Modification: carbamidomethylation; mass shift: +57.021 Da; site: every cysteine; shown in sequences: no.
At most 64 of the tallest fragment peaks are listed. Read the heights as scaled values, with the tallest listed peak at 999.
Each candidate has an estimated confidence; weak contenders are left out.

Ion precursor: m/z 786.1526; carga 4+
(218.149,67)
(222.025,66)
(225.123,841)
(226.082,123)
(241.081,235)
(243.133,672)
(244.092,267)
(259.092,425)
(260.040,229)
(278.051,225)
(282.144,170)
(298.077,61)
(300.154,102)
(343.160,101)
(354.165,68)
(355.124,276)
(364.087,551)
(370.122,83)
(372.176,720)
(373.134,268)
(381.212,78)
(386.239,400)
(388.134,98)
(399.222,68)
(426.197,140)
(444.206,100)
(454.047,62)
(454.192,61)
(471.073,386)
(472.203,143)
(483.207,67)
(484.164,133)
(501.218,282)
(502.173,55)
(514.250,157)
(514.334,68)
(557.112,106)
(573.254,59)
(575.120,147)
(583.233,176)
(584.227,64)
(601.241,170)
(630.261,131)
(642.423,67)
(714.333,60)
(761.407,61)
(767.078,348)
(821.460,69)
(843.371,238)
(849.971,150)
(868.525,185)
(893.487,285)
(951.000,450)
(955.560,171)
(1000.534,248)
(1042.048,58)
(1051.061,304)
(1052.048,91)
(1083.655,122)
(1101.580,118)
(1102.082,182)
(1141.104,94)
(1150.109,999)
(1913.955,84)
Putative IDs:
* (ac)-SIEEENVPTTVDSGAADTTVKSPEKKPAAK, probability 99%
Explained intensity: 76% | Cleavages seen: 19 of 29
Explained peaks: 1150.109 [y23^2], 225.123 [b2-H2O], 372.176 [b3], 243.133 [b2], 951.000 [y19^2], 259.092 [int(EE)], 386.239 [y4], 767.078 [y23^3], 1051.061 [y21^2], 893.487 [y18^2], 501.218 [b4], 355.124 [int(EEN-H2O)], 373.134 [int(EEN)], 244.092 [int(EN)], 1000.534 [y20^2], 843.371 [b7], 241.081 [int(EE-H2O)], 868.525 [y8], 1102.082 [y22^2 13C], 955.560 [y9], 282.144 [int(PTT-H2O)], 514.250 [int(PTTVD)], 849.971 [y17^2], 472.203 [int(EENV)], 630.261 [b5], 226.082 [int(EN-H2O)], 1083.655 [y10], 1101.580 [y22^2], 300.154 [int(PTT)], 343.160 [int(ENV)], 388.134 [int(EEE)], 1141.104 [y23-H2O^2], 370.122 [int(EEE-H2O)], 821.460 [y16^2], 354.165 [b3-H2O], 399.222 [int(VPTT)], 514.334 [y5], 483.207 [b4-H2O], 218.149 [y2], 642.423 [y6], 1042.048 [y21-H2O^2], 502.173 [int(EEEN)]

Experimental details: The material is from Arabidopsis thaliana. Immunoprecipitated proteins precipitated in methanol/ammonium acetate, reduced, alkylated, trypsin digested; nanoLC C18 (Easy-nLC 1000) on Q Exactive Plus, positive mode, DDA top10 HCD.